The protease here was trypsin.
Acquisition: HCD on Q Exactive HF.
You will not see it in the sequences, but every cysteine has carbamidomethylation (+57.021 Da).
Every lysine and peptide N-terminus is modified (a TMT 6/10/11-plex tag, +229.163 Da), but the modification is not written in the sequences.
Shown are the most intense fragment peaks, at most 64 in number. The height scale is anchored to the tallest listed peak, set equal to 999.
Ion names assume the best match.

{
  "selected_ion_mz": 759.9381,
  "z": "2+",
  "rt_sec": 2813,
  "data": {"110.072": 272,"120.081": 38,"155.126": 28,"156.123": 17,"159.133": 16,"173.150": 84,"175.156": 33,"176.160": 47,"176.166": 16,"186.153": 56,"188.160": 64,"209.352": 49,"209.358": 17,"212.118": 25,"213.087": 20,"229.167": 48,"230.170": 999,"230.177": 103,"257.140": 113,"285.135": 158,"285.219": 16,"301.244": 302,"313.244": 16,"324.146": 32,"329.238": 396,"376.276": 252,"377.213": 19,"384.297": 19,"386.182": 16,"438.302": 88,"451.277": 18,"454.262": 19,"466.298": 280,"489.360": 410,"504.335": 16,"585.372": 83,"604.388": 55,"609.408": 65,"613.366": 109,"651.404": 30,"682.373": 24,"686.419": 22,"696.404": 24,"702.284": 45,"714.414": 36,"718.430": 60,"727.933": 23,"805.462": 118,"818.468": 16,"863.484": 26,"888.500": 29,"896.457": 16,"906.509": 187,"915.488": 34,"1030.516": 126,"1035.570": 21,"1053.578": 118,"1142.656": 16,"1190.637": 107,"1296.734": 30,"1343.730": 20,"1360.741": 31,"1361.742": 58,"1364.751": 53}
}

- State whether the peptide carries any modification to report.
  No modification to report.

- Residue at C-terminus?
  Lysine (K)

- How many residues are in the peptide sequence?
  Residue count: 9.

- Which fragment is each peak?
  110.07 (Imm-H) | 120.08 (Imm-F) | 230.17 (tag ion) | 257.14 (internal-HF-CO) | 285.14 (internal-HF) | 301.24 (a1) | 329.24 (b1) | 376.28 (y1) | 386.18 (internal-HFT) | 438.30 (a2) | 466.30 (b2) | 489.36 (y2) | 585.37 (a3) | 604.39 (y3) | 613.37 (b3) | 686.42 (a4) | 696.40 (b4-H2O) | 714.41 (b4) | 718.43 (y4) | 805.46 (y5) | 888.50 (y6-H2O) | 906.51 (y6) | 915.49 (b6) | 1030.52 (b7) | 1035.57 (y7-H2O) | 1053.58 (y7) | 1190.64 (y8)

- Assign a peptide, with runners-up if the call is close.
  VHFTSNDLK
Estimated confidence: 99%
Other possibilities: none